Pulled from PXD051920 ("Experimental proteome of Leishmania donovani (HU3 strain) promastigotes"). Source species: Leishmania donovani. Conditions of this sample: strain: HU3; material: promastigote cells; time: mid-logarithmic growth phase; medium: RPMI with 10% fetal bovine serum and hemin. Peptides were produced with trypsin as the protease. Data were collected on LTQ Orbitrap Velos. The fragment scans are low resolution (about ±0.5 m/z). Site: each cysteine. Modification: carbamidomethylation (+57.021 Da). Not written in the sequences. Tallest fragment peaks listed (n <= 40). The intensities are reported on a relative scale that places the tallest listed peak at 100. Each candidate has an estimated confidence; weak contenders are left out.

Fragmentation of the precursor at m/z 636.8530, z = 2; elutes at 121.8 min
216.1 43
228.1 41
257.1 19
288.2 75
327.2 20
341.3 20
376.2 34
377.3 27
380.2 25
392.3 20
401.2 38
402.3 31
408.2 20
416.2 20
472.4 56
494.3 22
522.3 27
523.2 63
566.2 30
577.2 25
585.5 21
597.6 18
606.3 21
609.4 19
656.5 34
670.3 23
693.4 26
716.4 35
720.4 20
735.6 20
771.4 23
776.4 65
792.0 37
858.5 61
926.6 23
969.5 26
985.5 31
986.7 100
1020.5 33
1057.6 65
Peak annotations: y2 (288.2) | y3 (401.2) | y4 (472.4) | y5 (585.5) | y6 (656.5) | y7 (771.4) | y8 (858.5) | y9 (986.7) | y10 (1057.6) | b2 (216.1) | b10 (985.5) | y9-NH3 (969.5) | b7-H2O (670.3)
Sequence: NTAQSDALAILR
Confidence: 99%
Modified residues: none
Elemental formula: C53H93N17O19
Monoisotopic mass: 1271.6834 Da
Precursor error: +6.3 ppm
Explained intensity: 44%
Bond coverage: 9 of 11